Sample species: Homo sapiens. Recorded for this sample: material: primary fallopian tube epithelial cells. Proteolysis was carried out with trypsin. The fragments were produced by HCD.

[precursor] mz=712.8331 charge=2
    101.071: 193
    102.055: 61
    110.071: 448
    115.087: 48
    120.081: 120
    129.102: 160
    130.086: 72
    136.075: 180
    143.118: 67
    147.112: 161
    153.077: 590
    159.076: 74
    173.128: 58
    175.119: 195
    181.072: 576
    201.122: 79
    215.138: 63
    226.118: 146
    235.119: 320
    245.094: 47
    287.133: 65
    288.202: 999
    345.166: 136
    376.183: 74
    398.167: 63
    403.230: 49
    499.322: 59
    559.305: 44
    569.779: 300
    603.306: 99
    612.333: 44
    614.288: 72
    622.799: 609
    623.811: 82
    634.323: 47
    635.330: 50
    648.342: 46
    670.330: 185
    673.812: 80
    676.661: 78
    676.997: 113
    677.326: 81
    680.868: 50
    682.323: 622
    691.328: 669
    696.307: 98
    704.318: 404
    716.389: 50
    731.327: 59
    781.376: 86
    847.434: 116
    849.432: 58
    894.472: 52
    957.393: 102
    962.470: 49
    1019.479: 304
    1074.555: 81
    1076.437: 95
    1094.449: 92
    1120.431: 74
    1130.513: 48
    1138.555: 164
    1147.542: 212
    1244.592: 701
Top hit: (+43.01)-HPQGDMIAEDIR (99%)
Mods: carbamylation on the N-terminus | Formula: C58H93N19O21S | Theoretical neutral mass: 1423.6514 Da | Precursor mass error: +0.2 ppm | Intensity explained: 54% | From protein: Periplakin (PPL, O60437) | Organism: Homo sapiens | Precursor neutral mass: 1423.652 Da
What each peak is: [(101.071, "immonium Q"), (102.055, "immonium E"), (110.071, "immonium H"), (153.077, "a1"), (175.119, "y1"), (181.072, "b1"), (226.118, "int(PQ)"), (288.202, "y2"), (398.167, "int(PQGD)"), (403.230, "y3"), (603.306, "y5"), (614.288, "y11-17^2"), (622.799, "y11^2"), (704.318, "p-17^2"), (716.389, "y6"), (847.434, "y7"), (1019.479, "y9"), (1120.431, "b10-17"), (1130.513, "y10-17"), (1147.542, "y10"), (1244.592, "y11")]